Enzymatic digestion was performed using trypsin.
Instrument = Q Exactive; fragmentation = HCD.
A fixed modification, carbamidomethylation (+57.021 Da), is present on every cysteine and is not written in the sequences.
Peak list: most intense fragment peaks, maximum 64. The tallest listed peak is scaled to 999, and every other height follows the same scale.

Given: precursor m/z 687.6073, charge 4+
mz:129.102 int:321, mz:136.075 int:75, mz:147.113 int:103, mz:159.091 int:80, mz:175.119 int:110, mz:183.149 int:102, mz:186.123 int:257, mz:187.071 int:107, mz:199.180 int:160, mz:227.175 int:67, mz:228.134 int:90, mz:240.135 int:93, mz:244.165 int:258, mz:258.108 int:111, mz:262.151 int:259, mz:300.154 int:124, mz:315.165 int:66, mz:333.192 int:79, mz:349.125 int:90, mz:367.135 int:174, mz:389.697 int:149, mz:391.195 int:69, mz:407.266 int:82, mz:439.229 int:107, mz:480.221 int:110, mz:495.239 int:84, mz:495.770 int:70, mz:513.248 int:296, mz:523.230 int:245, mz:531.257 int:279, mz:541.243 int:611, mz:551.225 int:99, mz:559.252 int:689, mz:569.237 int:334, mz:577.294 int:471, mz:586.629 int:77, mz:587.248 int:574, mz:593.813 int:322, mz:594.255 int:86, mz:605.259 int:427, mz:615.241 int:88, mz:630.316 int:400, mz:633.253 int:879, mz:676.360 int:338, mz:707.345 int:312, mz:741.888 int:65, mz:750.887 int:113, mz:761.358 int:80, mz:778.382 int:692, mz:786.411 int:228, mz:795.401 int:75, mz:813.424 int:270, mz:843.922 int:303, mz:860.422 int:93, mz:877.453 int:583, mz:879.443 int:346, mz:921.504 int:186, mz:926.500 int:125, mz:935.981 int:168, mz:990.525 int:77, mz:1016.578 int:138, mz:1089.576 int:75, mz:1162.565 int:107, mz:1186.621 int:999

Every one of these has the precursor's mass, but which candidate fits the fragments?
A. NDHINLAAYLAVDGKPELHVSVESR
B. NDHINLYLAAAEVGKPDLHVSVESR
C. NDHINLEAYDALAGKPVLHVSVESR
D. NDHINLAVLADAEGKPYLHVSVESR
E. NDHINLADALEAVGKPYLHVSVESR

D. Matched b and y ions: 14 for A, 12 for B, 12 for C, 26 for D and 17 for E.

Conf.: confident
Ions assigned: y1 at 175.12; y2 at 262.15; y3 at 391.20; y5 at 577.29; y6 at 676.36; y7 at 813.42; y8 at 926.50; y9 at 1089.58; y10 at 1186.62; y10++ at 593.81; y13++ at 750.89; y14++ at 786.41; y15++ at 843.92; y16++ at 879.44; y16+++ at 586.63; y17++ at 935.98; b3 at 367.14; b4 at 480.22; b5 at 594.26; b6 at 707.35; b7 at 778.38; b7++ at 389.70; b8 at 877.45; b8++ at 439.23; b9 at 990.53; b9++ at 495.77; y7-H2O at 795.40; y13-H2O++ at 741.89; b3-H2O at 349.13; b7-NH3 at 761.36; b8-NH3 at 860.42; internal-GK at 186.12; internal-AD at 187.07; internal-IN at 228.13; internal-ADA at 258.11; internal-LAD at 300.15; internal-EGK at 315.17; imm. Y at 136.08